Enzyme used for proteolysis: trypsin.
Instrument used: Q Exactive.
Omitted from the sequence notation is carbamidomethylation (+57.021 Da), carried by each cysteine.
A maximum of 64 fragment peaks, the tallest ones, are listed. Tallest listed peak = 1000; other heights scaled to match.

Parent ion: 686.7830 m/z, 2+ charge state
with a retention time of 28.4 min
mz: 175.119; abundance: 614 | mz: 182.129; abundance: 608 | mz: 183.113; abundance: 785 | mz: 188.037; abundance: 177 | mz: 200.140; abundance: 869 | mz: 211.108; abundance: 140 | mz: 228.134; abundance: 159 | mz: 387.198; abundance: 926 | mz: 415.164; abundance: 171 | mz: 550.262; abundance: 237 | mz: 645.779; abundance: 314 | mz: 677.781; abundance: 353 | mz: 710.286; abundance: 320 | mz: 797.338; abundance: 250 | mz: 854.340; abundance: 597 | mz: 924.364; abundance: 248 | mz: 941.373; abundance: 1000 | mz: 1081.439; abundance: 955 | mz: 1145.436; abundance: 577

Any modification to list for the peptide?
Yes. Reportable: oxidation on M4.

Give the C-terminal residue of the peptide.
Arginine [R].

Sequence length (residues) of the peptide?
The peptide is 12 residues long.

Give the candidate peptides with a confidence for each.
QVGM[Oxidation]SGSCYPDR, firm

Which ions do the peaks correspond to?
y1	175.119
a2	200.140
b2-NH3	211.108
b2	228.134
y3	387.198
b4-NH3	415.164
y4	550.262
precursor-H2O++	677.781
y5	710.286
y7	854.340
y8-NH3	924.364
y8	941.373
y10-CH4SO	1081.439
y10	1145.436

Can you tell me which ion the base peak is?
Ion: y8. m/z: 941.373. Corresponds to the last 8 residues (SGSCYPDR), charge 1+.

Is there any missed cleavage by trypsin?
Zero missed sites.